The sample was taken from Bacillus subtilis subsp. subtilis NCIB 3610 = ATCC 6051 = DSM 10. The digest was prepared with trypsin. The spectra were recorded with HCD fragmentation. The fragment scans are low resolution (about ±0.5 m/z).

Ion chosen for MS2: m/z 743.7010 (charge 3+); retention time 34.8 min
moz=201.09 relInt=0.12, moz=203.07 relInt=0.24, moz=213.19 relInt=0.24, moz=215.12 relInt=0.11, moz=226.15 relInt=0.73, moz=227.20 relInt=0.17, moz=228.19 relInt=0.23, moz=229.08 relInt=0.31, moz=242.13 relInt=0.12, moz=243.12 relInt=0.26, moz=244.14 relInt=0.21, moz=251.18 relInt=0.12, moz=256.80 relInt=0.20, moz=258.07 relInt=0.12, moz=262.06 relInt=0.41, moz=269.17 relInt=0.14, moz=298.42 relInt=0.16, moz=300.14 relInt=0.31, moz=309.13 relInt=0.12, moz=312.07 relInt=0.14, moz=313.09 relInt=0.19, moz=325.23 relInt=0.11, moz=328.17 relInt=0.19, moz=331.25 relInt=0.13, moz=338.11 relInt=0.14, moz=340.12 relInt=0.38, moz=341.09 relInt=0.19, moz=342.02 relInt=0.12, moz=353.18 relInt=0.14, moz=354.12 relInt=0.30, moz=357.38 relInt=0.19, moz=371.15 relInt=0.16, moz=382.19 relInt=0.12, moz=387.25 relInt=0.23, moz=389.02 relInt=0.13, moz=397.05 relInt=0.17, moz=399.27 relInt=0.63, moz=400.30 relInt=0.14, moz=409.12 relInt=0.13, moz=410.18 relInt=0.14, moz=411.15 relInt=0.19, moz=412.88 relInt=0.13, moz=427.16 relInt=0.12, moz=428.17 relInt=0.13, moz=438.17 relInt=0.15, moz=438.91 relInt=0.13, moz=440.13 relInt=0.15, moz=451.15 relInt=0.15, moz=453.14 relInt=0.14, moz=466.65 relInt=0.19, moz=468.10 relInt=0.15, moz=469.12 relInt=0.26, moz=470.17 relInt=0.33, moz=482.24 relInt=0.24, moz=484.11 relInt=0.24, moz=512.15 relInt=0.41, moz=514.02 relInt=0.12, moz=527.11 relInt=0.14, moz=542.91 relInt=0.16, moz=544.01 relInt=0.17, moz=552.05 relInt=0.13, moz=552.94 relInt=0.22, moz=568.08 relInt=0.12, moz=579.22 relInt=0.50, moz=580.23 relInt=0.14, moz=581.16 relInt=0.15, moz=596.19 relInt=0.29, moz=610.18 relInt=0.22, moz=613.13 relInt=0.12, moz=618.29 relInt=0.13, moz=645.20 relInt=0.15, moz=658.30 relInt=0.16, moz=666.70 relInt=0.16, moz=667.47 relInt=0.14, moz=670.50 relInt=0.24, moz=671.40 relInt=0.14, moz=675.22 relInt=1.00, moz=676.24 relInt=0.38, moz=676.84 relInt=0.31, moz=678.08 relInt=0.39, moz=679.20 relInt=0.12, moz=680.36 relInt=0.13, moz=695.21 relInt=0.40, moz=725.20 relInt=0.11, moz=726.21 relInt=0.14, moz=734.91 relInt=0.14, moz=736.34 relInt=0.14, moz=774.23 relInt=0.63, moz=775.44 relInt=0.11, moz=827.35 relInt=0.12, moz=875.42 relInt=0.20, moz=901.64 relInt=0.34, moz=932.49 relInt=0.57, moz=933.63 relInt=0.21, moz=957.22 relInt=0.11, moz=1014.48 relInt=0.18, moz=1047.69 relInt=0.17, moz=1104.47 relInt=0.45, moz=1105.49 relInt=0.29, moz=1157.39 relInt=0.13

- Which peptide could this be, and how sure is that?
  - TTPQNGAGAVIDGDGTVYLHSR (confidence 99%)

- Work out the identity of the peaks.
  y2 = 262.06, y3 = 399.27, y4 = 512.15, y5 = 675.22, y6 = 774.23, y7 = 875.42, y8 = 932.49, y10 = 1104.47, y11^2 = 610.18, y12^2 = 666.70, y18^2 = 901.64, b2 = 203.07, b3 = 300.14, b4 = 428.17, b15^2 = 678.08, b4-H2O = 410.18, b4-NH3 = 411.15, y3 isotope = 400.30, y5 isotope = 676.24, y8 isotope = 933.63, y10 isotope = 1105.49

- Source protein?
  Uncharacterized protein YxaL (yxaL, P42111), residues 94 to 115.